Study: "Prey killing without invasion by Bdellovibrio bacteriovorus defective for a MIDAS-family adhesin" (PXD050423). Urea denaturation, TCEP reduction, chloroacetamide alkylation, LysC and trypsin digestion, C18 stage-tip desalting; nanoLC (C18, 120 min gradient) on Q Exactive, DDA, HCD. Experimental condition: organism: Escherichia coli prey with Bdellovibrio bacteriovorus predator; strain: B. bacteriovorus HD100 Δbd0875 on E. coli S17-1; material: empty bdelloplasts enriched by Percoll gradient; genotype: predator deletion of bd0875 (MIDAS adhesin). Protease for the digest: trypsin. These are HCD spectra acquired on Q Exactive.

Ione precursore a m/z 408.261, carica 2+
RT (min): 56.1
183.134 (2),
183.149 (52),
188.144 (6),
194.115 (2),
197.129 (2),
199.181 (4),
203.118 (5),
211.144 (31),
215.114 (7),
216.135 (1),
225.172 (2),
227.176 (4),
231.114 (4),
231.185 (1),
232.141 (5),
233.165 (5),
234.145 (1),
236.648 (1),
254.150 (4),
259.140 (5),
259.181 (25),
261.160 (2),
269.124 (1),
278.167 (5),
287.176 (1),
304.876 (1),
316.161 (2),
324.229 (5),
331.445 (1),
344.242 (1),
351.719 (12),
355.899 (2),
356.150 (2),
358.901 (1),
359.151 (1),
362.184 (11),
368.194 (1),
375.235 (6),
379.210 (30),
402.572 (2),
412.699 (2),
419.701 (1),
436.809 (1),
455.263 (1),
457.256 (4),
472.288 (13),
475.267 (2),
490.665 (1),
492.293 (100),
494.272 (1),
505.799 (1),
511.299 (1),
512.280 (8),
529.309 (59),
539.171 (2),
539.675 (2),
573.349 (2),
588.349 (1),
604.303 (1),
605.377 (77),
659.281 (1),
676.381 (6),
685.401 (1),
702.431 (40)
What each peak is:
y4	492.29
y5	605.38
a2	183.15
y6	702.43
b2	211.14
y3	379.21
y6++	351.72
y3-NH3	362.18
y2-NH3	215.11
y2	232.14
b3	324.23
LF-CO internal	233.17
LL internal	227.18
LL-CO internal	199.18
y4-NH3	475.27
LF internal	261.16
y5-NH3	588.35
y6-NH3	685.40
Peptide call: IPLLFGR
Confidence in the match: 99%
Formula: C40H66N10O8
Theoretical neutral mass: 814.5065 Da
Matched intensity: 66%
Bond coverage: 5 of 6
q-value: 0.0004
Cleavage: one end was not made by the enzyme